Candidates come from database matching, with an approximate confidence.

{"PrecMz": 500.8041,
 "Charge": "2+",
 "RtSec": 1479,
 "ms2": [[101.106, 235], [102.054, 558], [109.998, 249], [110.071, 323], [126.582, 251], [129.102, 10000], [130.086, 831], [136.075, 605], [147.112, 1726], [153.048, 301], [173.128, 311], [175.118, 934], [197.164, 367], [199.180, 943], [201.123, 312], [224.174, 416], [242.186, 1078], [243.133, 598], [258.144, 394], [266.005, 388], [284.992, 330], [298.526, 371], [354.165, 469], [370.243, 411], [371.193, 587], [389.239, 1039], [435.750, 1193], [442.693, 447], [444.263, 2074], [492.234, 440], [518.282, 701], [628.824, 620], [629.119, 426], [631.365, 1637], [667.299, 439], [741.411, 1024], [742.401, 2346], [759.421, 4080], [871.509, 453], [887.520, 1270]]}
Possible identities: {"IKQLELEK": 0.99}
PTMs: none | Chemical formula: C45H81N11O14 | Calculated mass: 999.5964 Da | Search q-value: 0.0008 | Protein match: Signal transduction histidine kinase, LytS (Fjoh_3977, A5FCT5) | Protein positions: 390-397 | Observed mass: 999.594 Da
Annotated peaks: 101.106 [immonium K], 102.054 [immonium E], 129.102 [y1-H2O], 130.086 [y1-NH3], 147.112 [y1], 224.174 [b2-H2O], 242.186 [b2], 243.133 [int LE], 258.144 [y2-H2O], 370.243 [b3], 371.193 [int QLE], 389.239 [y3], 435.750 [y7-NH3²⁺], 444.263 [y7²⁺], 518.282 [y4], 631.365 [y5], 741.411 [y6-H2O], 742.401 [y6-NH3], 759.421 [y6], 887.520 [y7]

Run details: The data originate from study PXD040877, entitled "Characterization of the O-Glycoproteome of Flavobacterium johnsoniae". The analysed material came from Flavobacterium johnsoniae UW101. Sample conditions: strain: UW101; extract: SDS-PAGE gel bands, trypsin digest. The digesting enzyme was trypsin. Run on Orbitrap Fusion Lumos.